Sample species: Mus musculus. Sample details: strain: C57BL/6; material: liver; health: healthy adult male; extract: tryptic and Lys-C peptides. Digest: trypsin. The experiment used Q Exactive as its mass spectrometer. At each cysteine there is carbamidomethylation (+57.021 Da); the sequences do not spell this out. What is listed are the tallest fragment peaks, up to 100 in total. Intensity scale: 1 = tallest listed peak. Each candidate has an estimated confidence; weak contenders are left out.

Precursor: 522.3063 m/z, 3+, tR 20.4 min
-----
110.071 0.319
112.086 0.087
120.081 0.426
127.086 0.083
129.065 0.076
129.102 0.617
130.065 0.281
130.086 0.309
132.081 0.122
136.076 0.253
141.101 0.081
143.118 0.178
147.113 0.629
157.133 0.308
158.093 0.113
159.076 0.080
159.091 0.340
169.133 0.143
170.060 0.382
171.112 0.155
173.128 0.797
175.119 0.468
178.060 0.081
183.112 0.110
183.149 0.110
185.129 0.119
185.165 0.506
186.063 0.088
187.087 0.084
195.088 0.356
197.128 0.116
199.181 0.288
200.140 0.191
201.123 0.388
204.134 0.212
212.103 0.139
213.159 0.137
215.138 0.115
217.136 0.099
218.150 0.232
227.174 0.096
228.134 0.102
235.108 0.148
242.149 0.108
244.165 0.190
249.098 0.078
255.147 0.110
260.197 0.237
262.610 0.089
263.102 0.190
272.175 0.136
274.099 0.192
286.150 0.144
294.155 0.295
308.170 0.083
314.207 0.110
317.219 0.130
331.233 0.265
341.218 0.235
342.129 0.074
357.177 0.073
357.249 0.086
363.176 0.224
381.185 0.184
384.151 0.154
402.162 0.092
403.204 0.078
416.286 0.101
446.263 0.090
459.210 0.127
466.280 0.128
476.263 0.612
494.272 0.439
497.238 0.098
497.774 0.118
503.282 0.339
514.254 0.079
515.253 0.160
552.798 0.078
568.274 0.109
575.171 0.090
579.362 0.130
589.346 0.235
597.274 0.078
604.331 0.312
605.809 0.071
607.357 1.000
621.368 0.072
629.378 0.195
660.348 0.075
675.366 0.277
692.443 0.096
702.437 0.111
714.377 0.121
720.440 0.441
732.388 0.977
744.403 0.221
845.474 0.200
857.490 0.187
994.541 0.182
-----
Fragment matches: imm. H (110.071), GA internal (129.065), y1-H2O (129.102), y1-NH3 (130.086), LG-CO internal (143.118), y1 (147.113), LA-CO internal (157.133), TG internal (159.076), LG internal (171.112), LA internal (185.129), b2 (195.088), II-CO internal (199.181), y2-H2O (200.140), y2-NH3 (201.123), y2 (218.150), II internal (227.174), LGA internal (242.149), b3 (294.155), y3-NH3 (314.207), y3 (331.233), GDLA internal (357.177), b4-H2O (363.176), b4 (381.185), y4 (446.263), a5 (466.280), b5-H2O (476.263), b5 (494.272), y5 (503.282), a6 (579.362), b6-H2O (589.346), y6 (604.331), b6 (607.357), y7 (675.366), a7 (692.443), y8-H2O (714.377), b7 (720.440), y8 (732.388), y9 (845.474)
Likeliest peptide: GHVSIILLGATGDLAK
How sure: confident
Modified residues: none; Molecular formula: C70H121N19O21; Calculated monoisotopic mass: 1563.8984 Da; Mass error: -0.9 ppm; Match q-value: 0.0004; Protein's organism: Mus musculus; Precursor neutral mass: 1563.897 Da; Order taken from the database: G1-H2
Looks chimeric with: LVNLQHLDLLNNR (3+, m/z 521.30): y1 (175.119), b2 (213.159), y3 (403.204), y6 (744.403), y7 (857.490), y8 (994.541)